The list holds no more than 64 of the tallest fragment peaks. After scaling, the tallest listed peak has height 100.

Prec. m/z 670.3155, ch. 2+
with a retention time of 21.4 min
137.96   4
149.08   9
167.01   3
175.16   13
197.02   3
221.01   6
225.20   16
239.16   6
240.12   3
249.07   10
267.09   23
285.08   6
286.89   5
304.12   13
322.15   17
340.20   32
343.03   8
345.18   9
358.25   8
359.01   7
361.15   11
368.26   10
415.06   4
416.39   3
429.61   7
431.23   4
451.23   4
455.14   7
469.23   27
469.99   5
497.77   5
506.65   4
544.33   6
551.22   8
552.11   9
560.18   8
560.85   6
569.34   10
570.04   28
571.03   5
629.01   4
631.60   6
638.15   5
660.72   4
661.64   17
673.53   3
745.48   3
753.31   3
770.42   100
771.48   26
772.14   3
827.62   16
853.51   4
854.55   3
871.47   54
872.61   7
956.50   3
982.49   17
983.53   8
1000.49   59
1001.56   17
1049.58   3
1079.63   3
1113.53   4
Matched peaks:
175.16 y1 +R
345.18 y3 +AV
416.39 y4 +A
544.33 y5 +Q
770.42 y7 +PE
871.47 y8 +T
1000.49 y9 +E
569.34 y10++ +H
340.20 b3 +DSH
469.23 b4 +E
753.31 y7-NH3
853.51 y8-H2O
982.49 y9-H2O
322.15 b3-H2O
451.23 b4-H2O
552.11 b5-H2O
661.64 precursor-H2O++
771.48 y7 isotope
872.61 y8 isotope
1001.56 y9 isotope
Interpretation: DSHETPEQAAVR
ID confidence: 0.99
Chemical formula: C54H86N18O22
Error: +0.0 ppm
Matched intensity: 58%
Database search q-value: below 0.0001

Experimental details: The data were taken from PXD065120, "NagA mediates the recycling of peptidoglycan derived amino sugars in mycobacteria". Material from Mycolicibacterium smegmatis was analysed. The sample: material: whole cells; medium: Middlebrook 7H9; time: mid-exponential phase (OD600 0.8); genotype: wild type. The digest was prepared with trypsin. The instrument was Orbitrap Fusion. Fragment masses are of low resolution, good to about 0.5 m/z.